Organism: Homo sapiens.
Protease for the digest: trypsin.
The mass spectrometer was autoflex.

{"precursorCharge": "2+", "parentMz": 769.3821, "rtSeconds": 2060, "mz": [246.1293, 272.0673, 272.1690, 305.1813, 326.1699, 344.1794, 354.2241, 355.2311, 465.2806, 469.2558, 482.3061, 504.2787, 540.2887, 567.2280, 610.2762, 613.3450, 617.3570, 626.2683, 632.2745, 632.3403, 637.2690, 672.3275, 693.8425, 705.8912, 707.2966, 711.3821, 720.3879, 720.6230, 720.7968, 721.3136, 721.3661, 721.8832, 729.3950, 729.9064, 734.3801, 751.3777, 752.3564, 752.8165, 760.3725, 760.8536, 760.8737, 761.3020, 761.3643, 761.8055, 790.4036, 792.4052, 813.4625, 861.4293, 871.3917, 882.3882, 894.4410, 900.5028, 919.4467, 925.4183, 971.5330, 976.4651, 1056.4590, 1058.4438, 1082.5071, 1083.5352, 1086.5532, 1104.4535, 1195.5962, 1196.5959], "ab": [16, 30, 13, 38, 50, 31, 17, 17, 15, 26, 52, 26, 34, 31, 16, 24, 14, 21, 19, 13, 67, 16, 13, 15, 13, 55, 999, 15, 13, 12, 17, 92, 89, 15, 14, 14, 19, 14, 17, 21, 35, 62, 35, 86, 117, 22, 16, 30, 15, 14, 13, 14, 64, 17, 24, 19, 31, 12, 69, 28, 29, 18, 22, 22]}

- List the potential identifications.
  RKS[Phospho]DASSLMPPLR
Reliability: firm

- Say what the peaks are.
  * 354.2241 = b3-H3PO4+
* 465.2806 = y4-NH3+
* 469.2558 = b4-H3PO4+
* 482.3061 = y4+
* 540.2887 = b5-H3PO4+
* 567.2280 = b4+
* 613.3450 = y5+
* 707.2966 = b6-H2O+
* 720.3879 = parent-H3PO4++
* 760.3725 = parent-H2O++
* 760.8737 = parent-NH3++
* 813.4625 = y7+
* 900.5028 = y8+
* 925.4183 = b8+
* 971.5330 = y9+
* 1056.4590 = b9+
* 1086.5532 = y10+

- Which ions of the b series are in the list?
  b4, b8 and b9.

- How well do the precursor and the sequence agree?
  Error +0.8 ppm vs. calculated m/z 769.3815.

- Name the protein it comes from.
  DENN domain-containing protein 5A (DENND5A, Q6IQ26), residues 849 to 861.

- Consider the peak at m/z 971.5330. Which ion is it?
  Assignment for m/z 971.5330: y9+, i.e. the last 9 residues (ASSLMPPLR), charge 1+.